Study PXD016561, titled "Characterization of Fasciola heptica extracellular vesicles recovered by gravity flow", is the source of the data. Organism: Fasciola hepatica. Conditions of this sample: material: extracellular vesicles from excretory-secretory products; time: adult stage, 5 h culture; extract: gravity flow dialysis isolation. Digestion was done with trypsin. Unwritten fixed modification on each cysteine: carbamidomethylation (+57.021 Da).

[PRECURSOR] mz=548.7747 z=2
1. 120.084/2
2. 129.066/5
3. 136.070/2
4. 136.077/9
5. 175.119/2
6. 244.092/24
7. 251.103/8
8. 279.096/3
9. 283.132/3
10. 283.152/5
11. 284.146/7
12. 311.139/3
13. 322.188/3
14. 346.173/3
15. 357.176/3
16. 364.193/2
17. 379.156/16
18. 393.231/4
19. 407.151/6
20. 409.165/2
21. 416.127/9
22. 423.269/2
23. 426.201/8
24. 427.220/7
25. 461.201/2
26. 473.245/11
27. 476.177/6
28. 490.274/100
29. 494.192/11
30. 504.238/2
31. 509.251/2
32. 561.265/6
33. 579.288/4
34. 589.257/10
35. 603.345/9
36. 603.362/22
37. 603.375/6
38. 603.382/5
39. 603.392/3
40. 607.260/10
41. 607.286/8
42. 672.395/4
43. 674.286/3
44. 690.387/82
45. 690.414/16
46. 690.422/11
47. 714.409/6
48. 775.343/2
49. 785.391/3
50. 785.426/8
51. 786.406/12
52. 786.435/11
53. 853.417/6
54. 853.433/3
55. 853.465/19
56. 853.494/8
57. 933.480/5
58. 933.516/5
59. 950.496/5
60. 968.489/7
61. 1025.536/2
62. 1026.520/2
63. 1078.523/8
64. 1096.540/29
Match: AGDYSLPAFR, probability 99%
PTMs: none | Chemical formula: C50H73N13O15 | Precursor mass error: -0.1 ppm | Bond coverage: 8 of 9 | Taxon: Fasciola hepatica | Neutral mass: 1095.535 Da
Peak labels:
129.066  b2
136.077  imm. Y
175.119  y1
244.092  b3
251.103  YS internal
279.096  DY internal
322.188  y2
393.231  y3
407.151  b4
473.245  y4-17
476.177  b5-18
490.274  y4
494.192  b5
589.257  b6-18
603.362  y5
607.260  b6
672.395  y6-18
690.387  y6
853.465  y7
968.489  y8
1096.540  p